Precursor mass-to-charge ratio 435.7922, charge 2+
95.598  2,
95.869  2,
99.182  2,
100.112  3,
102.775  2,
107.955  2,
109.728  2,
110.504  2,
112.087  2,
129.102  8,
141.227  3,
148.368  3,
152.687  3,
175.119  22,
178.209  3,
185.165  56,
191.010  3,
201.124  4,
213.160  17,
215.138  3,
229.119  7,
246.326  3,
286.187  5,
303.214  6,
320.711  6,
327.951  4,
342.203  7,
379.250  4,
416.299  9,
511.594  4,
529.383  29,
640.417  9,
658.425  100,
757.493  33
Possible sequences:
1) VIELIKR 45%
2) VILEIKR 30%
3) anything else 25%
These differ by one swap of neighbours.
Peak identities, assuming the first:
175.119 → y1
303.214 → y2
416.299 → y3
529.383 → y4
658.425 → y5
213.160 → b2
342.203 → b3
286.187 → y2-NH3
640.417 → y5-H2O
320.711 → y5-H2O++
185.165 → a2
112.087 → immonium R-NH3

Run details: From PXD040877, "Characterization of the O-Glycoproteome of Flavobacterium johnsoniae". Sample source (organism): Flavobacterium johnsoniae UW101. The sample: strain: UW101; extract: SDS-PAGE gel bands, trypsin digest. Proteolysis: trypsin. Spectrometer: Orbitrap Fusion Lumos.